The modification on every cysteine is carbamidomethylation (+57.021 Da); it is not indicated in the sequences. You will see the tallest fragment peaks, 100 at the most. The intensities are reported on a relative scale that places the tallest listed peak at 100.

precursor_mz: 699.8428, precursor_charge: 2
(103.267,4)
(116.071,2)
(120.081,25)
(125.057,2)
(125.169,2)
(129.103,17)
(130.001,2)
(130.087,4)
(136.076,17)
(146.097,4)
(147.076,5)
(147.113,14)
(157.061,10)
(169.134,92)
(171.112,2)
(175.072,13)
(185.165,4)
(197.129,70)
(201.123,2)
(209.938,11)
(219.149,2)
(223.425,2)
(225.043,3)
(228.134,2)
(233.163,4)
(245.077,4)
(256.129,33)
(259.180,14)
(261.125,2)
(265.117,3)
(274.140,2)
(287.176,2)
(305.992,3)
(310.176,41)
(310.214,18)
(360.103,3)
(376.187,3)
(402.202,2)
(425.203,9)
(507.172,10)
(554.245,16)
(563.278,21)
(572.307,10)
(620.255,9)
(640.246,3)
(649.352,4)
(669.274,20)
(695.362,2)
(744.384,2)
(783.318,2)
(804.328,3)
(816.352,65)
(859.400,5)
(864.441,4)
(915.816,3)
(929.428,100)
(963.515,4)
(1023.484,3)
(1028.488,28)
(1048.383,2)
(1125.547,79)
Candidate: SSVPVLFDEDYK (99%)
Mods: none | Calculated monoisotopic mass: 1397.6715 Da | Precursor mass error: -0.3 ppm | Intensity explained: 78% | Bond coverage: 9 of 11 | Species: Clostridioides difficile
Interpreted peaks:
- 120.081: imm(F)
- 129.103: y1-H2O
- 130.087: y1-NH3
- 136.076: imm(Y)
- 147.076: a2
- 147.113: y1
- 157.061: b2-H2O
- 169.134: internal VP-CO
- 175.072: b2
- 197.129: internal VP
- 245.077: internal DE
- 256.129: b3-H2O
- 274.140: b3
- 310.176: y2
- 310.214: internal PVL
- 360.103: internal DED
- 376.187: internal LFD
- 425.203: y3
- 507.172: internal FDED
- 554.245: y4
- 563.278: y9(2+)
- 572.307: internal PVLFD
- 669.274: y5
- 929.428: y7
- 1028.488: y8
- 1125.547: y9

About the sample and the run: The sample was obtained from Clostridioides difficile 630. The study characterises CotL, a spore coat protein of Clostridioides difficile needed for assembly of the spore coat and exosporium. Shotgun proteomics of purified spores was used to identify spore proteins. Only one run, from strain 630 spores, is deposited here. Recorded for this sample: strain: 630; material: spores; extract: total spore proteins, urea 8 M. The proteins underwent trypsin digestion. Instrument used: Q Exactive HF. Fragmentation used: HCD.